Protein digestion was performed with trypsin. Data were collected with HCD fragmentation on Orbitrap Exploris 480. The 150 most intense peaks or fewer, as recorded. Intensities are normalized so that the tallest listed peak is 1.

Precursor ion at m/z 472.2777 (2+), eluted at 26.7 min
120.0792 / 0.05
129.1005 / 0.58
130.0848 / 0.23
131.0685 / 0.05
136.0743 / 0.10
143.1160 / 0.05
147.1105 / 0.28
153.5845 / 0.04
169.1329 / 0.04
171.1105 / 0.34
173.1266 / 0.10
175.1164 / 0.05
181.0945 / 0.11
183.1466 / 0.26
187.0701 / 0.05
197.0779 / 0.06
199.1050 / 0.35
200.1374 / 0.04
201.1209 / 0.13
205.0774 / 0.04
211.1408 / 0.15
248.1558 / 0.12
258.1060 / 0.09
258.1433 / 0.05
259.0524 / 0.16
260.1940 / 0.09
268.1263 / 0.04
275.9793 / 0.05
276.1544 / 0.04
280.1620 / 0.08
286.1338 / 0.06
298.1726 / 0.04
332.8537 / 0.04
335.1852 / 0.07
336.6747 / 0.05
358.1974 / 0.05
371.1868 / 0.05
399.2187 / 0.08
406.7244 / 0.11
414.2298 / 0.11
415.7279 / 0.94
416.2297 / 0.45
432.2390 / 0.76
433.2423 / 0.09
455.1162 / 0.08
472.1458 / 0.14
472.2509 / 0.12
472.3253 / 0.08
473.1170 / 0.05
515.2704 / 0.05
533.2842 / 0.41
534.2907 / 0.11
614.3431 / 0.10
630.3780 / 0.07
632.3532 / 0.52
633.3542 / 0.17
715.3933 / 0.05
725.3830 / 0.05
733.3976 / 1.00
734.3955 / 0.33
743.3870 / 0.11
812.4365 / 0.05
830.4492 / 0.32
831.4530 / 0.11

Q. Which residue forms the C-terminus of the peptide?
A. Lysine, i.e. K.

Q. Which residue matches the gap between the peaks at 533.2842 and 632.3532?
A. A difference of 99.0690 is observed; it matches valine (V), residue mass 99.0684.

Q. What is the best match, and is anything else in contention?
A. LPTVTPSTK
Reliability: very high

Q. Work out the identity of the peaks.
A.
y1	147.1105
y2	248.1558
y3	335.1852
y4	432.2390
y5	533.2842
y6	632.3532
y7	733.3976
y8	830.4492
y8++	415.7279
b2	211.1408
y1-H2O	129.1005
y1-NH3	130.0848
y4-H2O	414.2298
y5-H2O	515.2704
y5-H2O++	258.1433
y6-H2O	614.3431
y7-H2O	715.3933
y7-H2O++	358.1974
y8-H2O	812.4365
y8-H2O++	406.7244
a2	183.1466
int PT-CO	171.1105
int TV-CO	173.1266
int PT-H2O	181.0945
int PT	199.1050
int TV	201.1209
int TPS-H2O	268.1263
int PTV-H2O	280.1620
int TPS	286.1338
int PTV	298.1726
int PTVT	399.2187
y8++ 13C	416.2297
y4 13C	433.2423
y5 13C	534.2907
y6 13C	633.3542
y7 13C	734.3955
y8 13C	831.4530

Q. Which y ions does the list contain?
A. y1, y2, y3, y4, y5, y6, y7 and y8.

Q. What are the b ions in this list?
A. b2.